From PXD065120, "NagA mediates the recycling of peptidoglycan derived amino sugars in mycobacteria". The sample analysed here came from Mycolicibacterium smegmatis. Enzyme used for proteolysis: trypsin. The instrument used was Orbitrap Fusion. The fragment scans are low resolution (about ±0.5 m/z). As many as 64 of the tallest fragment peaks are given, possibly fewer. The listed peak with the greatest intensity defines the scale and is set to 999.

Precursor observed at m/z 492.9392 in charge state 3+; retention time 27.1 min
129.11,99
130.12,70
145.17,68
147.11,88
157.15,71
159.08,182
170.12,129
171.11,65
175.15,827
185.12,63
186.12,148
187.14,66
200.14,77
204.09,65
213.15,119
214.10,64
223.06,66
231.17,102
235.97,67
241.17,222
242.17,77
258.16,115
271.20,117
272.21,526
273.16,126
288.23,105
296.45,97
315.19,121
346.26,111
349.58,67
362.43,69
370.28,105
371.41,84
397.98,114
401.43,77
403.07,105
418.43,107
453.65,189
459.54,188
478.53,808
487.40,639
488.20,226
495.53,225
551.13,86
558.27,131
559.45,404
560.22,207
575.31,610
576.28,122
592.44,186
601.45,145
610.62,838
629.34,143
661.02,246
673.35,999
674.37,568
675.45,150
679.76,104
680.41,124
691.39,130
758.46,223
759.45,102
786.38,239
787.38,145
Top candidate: TRTEANIVNFRR (prob. 99%)
Calculated monoisotopic mass: 1475.7957 Da
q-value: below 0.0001
Protein match: Leucine--tRNA ligase (leuS, A0R7H5)
Protein's organism: Mycolicibacterium smegmatis
Neutral mass: 1475.796 Da
Labelled peaks:
- y(1)-H2O, 157.15
- y(1), 175.15
- b(2)-NH3, 241.17
- b(2), 258.16
- y(5)++, 346.26
- y(6)++, 403.07
- y(3), 478.53
- y(8)++, 495.53
- b(5), 559.45
- y(4), 592.44
- y(10)++, 610.62
- b(6), 673.35
- b(6) iso1, 674.37
- y(5), 691.39
- b(7), 786.38
- b(7) iso1, 787.38